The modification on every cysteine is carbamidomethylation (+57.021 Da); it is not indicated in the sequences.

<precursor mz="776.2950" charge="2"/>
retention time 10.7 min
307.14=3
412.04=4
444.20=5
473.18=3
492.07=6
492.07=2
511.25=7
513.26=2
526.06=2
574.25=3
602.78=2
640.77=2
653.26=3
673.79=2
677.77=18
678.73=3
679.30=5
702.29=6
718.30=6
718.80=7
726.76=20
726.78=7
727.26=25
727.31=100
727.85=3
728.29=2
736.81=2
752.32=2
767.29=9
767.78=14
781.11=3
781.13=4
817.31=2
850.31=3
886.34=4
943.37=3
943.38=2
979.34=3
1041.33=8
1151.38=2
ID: VPGEQGS[Phospho]DEEHCK
Confidence: 99%
Not ruled out: none close
Error: +3.0 ppm
Bonds covered: 7 of 12
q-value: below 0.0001
Precursor neutral mass: 1550.575 Da
Marked peaks:
  307.14 y2
  444.20 y3
  511.25 b5
  677.77 y12-H3PO4²⁺
  702.29 y5
  726.76 y12²⁺
  727.26 y12²⁺ iso1
  727.31 precursor-H3PO4²⁺
  752.32 b8-H3PO4
  767.29 precursor-H2O²⁺
  767.78 precursor-NH3²⁺
  817.31 y6
  850.31 b8
  886.34 y7-H3PO4
  943.37 y8-H3PO4
  979.34 b9
  1041.33 y8
  1151.38 y9-H2O

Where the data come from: The sample was obtained from Homo sapiens. Proteolysis: trypsin.